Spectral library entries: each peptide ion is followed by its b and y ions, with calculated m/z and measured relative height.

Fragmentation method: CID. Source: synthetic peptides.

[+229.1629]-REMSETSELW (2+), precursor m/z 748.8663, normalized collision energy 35
[318.18,3] "y2" | [386.27,2] "b1" | [431.72,5] "b5²⁺"
[482.24,3] "b6²⁺" | [515.31,3] "b2" | [525.76,9] "b7²⁺"
[590.28,100] "b8²⁺" | [646.82,95] "b9²⁺" | [733.39,5] "b4"
[851.38,1] "y7" | [862.43,4] "b5" | [963.48,1] "b6"
[1050.51,2] "b7" | [1179.55,14] "b8" | [1292.64,7] "b9"

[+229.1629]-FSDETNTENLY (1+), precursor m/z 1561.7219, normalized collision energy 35
[464.27,2] "b2" | [579.30,32] "b3" | [708.34,15] "b4"
[809.39,10] "b5" | [923.43,19] "b6" | [1024.48,15] "b7"
[1153.52,44] "b8" | [1267.56,74] "b9" | [1380.65,100] "b10"

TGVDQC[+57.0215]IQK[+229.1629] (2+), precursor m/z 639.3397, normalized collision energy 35
[258.14,8] "b3" | [373.17,14] "b4" | [376.28,69] "y1"
[389.23,5] "y4²⁺" | [453.26,10] "y5²⁺" | [501.23,20] "b5"
[504.33,100] "y2" | [510.77,10] "y6²⁺" | [560.31,15] "y7²⁺"
[588.82,4] "y8²⁺" | [617.42,75] "y3" | [661.26,8] "b6"
[774.35,32] "b7" | [777.45,46] "y4" | [902.40,22] "b8"
[905.51,21] "y5" | [1020.53,10] "y6" | [1119.60,38] "y7"

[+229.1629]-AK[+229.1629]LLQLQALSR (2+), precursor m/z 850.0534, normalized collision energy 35
[375.24,3] "y3" | [446.27,9] "y4" | [506.85,21] "b5²⁺"
[563.39,18] "b6²⁺" | [574.33,9] "y5" | [627.42,71] "b7²⁺"
[658.47,26] "b2" | [662.94,100] "b8²⁺" | [687.41,18] "y6"
[699.95,35] "y10²⁺" | [719.48,44] "b9²⁺" | [763.00,32] "b10²⁺"
[771.55,65] "b3" | [815.47,21] "y7" | [884.63,21] "b4"
[928.56,24] "y8" | [1012.69,24] "b5" | [1041.64,29] "y9"
[1125.78,15] "b6" | [1253.83,21] "b7" | [1324.87,15] "b8"
[1398.90,12] "y10" | [1437.96,15] "b9" | [1524.99,24] "b10"

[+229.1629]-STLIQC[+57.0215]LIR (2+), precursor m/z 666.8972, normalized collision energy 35
[288.20,6] "y2" | [317.20,16] "b1" | [345.19,1] "y5²⁺"
[401.29,5] "y3" | [418.25,20] "b2" | [458.28,3] "y7²⁺"
[531.33,52] "b3" | [561.32,11] "y4" | [644.42,100] "b4"
[689.38,27] "y5" | [772.48,34] "b5" | [802.46,43] "y6"
[915.54,28] "y7" | [932.51,37] "b6" | [1016.59,43] "y8"
[1045.59,47] "b7" | [1158.68,40] "b8"

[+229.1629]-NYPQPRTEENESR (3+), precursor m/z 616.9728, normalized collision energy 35
[262.15,24] "y2" | [344.21,4] "b1" | [432.69,1] "y7²⁺"
[493.27,5] "b6²⁺" | [505.24,7] "y4" | [507.28,11] "b2"
[543.80,2] "b7²⁺" | [559.27,4] "y9²⁺" | [604.33,3] "b3"
[608.32,14] "b8²⁺" | [634.28,5] "y5" | [671.82,4] "y11²⁺"
[672.84,14] "b9²⁺" | [729.86,12] "b10²⁺" | [732.39,9] "b4"
[753.35,2] "y12²⁺" | [763.32,2] "y6" | [794.38,100] "b11²⁺"
[829.44,3] "b5" | [837.90,12] "b12²⁺" | [864.37,4] "y7"

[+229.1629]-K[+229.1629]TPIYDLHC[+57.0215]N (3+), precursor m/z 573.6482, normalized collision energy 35
[293.09,12] "y2" | [294.22,3] "b1²⁺" | [344.74,4] "b2²⁺"
[411.17,3] "y6²⁺" | [430.15,4] "y3" | [449.81,5] "b4²⁺"
[516.23,2] "y8²⁺" | [531.34,4] "b5²⁺" | [543.23,23] "y4"
[566.76,2] "y9²⁺" | [587.43,1] "b1" | [588.86,100] "b6²⁺"
[645.40,69] "b7²⁺" | [658.26,1] "y5" | [688.48,2] "b2"
[713.93,53] "b8²⁺" | [1289.79,4] "b7"

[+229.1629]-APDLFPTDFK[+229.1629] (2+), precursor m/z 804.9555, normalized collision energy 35
[301.21,26] "b1" | [376.28,8] "y1" | [398.26,1] "b2"
[418.74,1] "y5²⁺" | [513.29,73] "b3" | [523.34,100] "y2"
[626.37,22] "b4" | [638.37,6] "y3" | [739.42,3] "y4"
[773.44,46] "b5" | [836.47,73] "y5" | [971.54,2] "b7"
[983.54,20] "y6" | [1086.57,65] "b8" | [1096.62,54] "y7"
[1211.65,2] "y8" | [1233.64,3] "b9" | [1308.70,50] "y9"